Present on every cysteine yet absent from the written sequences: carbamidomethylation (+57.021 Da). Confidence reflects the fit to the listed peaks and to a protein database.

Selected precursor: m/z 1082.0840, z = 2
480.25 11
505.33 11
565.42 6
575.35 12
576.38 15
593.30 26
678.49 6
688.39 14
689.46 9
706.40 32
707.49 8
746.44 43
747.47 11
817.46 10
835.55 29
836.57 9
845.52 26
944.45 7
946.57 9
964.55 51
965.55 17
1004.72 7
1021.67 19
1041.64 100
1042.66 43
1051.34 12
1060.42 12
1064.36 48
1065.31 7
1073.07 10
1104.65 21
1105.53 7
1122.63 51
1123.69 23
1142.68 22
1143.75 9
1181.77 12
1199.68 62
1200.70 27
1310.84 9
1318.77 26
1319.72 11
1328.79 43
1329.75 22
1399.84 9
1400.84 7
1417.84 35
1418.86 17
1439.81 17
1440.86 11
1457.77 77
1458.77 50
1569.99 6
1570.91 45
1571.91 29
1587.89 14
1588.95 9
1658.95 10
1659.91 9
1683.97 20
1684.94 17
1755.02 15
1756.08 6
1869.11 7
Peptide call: HGTIALIEEGTPVVGLATQEK
Estimated confidence: 99%
Lower-ranked matches: -
Formula: C95H159N25O32 | Matched intensity: 93% | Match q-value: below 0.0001 | Order not shown by the fragments: H1-I4, T18-K21
Peak assignments: 505.33 [y4], 576.38 [y5 +A], 689.46 [y6 +L], 746.44 [y7 +G], 845.52 [y8 +V], 944.45 [y9 +V], 1041.64 [y10 +P], 1142.68 [y11 +T], 1199.68 [y12 +G], 1328.79 [y13 +E], 1457.77 [y14 +E], 1570.91 [y15 +I], 1683.97 [y16 +L], 1755.02 [y17 +A], 480.25 [b5], 593.30 [b6 +L], 706.40 [b7 +I], 835.55 [b8 +E], 964.55 [b9 +E], 1021.67 [b10 +G], 1122.63 [b11 +T], 1318.77 [b13 +PV], 1417.84 [b14 +V], 1587.89 [b16 +GL], 1658.95 [b17 +A], 1181.77 [y12-H2O], 1439.81 [y14-H2O], 1004.72 [y20-H2O 2+], 575.35 [b6-H2O], 688.39 [b7-H2O], 817.46 [b8-H2O], 946.57 [b9-H2O], 1104.65 [b11-H2O], 1399.84 [b14-H2O], 1569.99 [b16-H2O], 565.42 [a6], 678.49 [a7], 1073.07 [p-H2O 2+], 707.49 [b7 M+1], 747.47 [y7 M+1], 836.57 [b8 M+1], 965.55 [b9 M+1], 1042.66 [y10 M+1], 1105.53 [b11-H2O M+1], 1123.69 [b11 M+1], 1143.75 [y11 M+1], 1200.70 [y12 M+1], 1319.72 [b13 M+1], 1329.75 [y13 M+1], 1400.84 [b14-H2O M+1], 1418.86 [b14 M+1], 1440.86 [y14-H2O M+1], 1458.77 [y14 M+1], 1571.91 [y15 M+1], 1588.95 [b16 M+1], 1659.91 [b17 M+1], 1684.94 [y16 M+1], 1756.08 [y17 M+1]

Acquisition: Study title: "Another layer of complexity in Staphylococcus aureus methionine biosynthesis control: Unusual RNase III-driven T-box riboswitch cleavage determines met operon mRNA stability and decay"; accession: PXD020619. This sample is of Staphylococcus aureus subsp. aureus str. Newman origin. Recorded for this sample: strain: Newman; material: cells; medium: chemically defined medium without methionine; treatment: methionine addition after methionine deprivation; dose: 10 mM methionine; time: 240 min after methionine addition; method: Orbitrap Elite, label-free. The protease used was trypsin. The method of fragmentation was CID. Expect fragment mass errors of up to 0.5 m/z.